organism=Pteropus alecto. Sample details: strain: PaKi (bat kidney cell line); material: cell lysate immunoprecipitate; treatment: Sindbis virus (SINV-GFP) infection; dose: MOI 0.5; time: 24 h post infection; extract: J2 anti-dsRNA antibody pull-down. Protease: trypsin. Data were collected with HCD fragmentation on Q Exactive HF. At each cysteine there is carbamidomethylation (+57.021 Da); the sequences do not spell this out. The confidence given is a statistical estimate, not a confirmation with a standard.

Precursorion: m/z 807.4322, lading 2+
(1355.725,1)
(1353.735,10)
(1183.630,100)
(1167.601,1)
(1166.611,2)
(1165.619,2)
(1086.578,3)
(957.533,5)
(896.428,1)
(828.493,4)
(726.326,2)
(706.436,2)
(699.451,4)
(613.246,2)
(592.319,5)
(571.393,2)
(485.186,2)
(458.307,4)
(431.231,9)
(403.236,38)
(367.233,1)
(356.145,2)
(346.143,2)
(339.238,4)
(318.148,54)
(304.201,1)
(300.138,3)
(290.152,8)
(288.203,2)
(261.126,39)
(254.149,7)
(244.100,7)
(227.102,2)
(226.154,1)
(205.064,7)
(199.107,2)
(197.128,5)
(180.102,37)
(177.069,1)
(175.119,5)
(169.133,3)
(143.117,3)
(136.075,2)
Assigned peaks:
175.119 y1
288.203 y2
458.307 y4
571.393 y5
699.451 y6
828.493 y7
957.533 y8
1086.578 y9
1183.630 y10
592.319 y10++
1353.735 y12
261.126 b2
318.148 b3
431.231 b4
1165.619 y10-H2O
1166.611 y10-NH3
197.128 b2-CH4SO
254.149 b3-CH4SO
300.138 b3-H2O
367.233 b4-CH4SO
290.152 a3
403.236 a4
177.069 int M[Oxidation]G-CO
199.107 int PE-CO
205.064 int M[Oxidation]G
227.102 int PE
356.145 int PEE
485.186 int PEEE
613.246 int PEEEQ
726.326 int PEEEQI
Interpretation: IM[Oxidation]GIPEEEQIGLLR
Certainty: 99%
Chemical formula: C70H120N18O23S
Calculated monoisotopic mass: 1612.8494 Da
Precursor mass error: +0.2 ppm
Backbone bonds with an ion: 11 of 13